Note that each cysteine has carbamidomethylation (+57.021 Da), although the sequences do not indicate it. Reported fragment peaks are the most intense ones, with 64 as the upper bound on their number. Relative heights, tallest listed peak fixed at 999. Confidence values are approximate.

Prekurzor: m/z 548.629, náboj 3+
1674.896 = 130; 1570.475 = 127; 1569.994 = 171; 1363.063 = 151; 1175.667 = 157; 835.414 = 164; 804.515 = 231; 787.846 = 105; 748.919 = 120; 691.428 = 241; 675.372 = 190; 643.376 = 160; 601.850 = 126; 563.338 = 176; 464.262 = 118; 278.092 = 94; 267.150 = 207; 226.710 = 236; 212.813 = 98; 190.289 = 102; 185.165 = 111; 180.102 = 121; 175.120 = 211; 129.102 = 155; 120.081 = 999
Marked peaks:
175.120	y1 +R
464.262	y4 +FAA
563.338	y5 +V
691.428	y6 +K
804.515	y7 +L
601.850	y11++
675.372	y12++ +M[+15.9949]
748.919	y13++ +F
643.376	y12-CH4SO++
267.150	a2
120.081	F immonium
Putative peptide: FFM[+15.9949]GNQVLKVFAAR 0.99
Elemental formula: C77H118N20O18S
Neutral mass: 1642.865 Da
Residues whose order the peaks leave open: G4-V7, F11-A13

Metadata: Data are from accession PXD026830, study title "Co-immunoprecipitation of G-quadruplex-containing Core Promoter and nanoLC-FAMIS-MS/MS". The analysed material came from Homo sapiens. The sample: strain: HEK293T; material: nuclear extract; extract: pull-down with biotinylated G4-containing core promoter DNA; treatment: TMPyP4; dose: 20 µM. The proteins were cleaved with trypsin. Recorded with HCD fragmentation (instrument: Orbitrap Exploris 480).